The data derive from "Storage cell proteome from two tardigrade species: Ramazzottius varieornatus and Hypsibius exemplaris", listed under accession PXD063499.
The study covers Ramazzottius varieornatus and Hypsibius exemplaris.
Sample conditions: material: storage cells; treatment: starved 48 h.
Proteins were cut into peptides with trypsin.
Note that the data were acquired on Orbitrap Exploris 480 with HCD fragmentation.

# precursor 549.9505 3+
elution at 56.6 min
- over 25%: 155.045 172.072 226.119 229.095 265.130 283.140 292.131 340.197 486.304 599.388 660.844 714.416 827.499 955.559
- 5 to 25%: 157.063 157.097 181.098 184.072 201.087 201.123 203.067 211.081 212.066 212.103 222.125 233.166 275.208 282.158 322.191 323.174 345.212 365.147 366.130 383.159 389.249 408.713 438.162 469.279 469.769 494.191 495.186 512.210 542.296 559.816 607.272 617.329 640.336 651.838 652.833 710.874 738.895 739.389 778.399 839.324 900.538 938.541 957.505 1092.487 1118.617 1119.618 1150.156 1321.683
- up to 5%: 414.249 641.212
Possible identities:
1) GNGVSDYQIDLPNKK	99%
Modifications: none
Theoretical neutral mass: 1646.8264 Da
Precursor mass error: +2.0 ppm
Share of listed intensity explained: 63%
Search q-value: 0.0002
Source protein: Copper transport protein ATOX1 (RvY_11127-1, A0A1D1VHI7)
Taxon: Ramazzottius varieornatus
Peak assignments:
- 275.21: y2
- 389.25: y3
- 486.30: y4
- 599.39: y5
- 714.42: y6
- 827.50: y7
- 414.25: y7 2+
- 955.56: y8
- 1118.62: y9
- 559.82: y9 2+
- 617.33: y10 2+
- 660.84: y11 2+
- 738.90: y13 2+
- 172.07: b2
- 229.10: b3
- 469.28: y4-NH3
- 938.54: y8-NH3
- 469.77: y8-NH3 2+
- 651.84: y11-H2O 2+
- 155.05: b2-NH3
- 211.08: b3-H2O
- 212.07: b3-NH3
- 512.21: b6-H2O
- 157.10: internal GV
- 203.07: internal SD
- 212.10: internal PN
- 292.13: internal YQ
- 340.20: internal PNK
- 366.13: internal SDY
- 494.19: internal SDYQ
- 1119.62: y9 isotope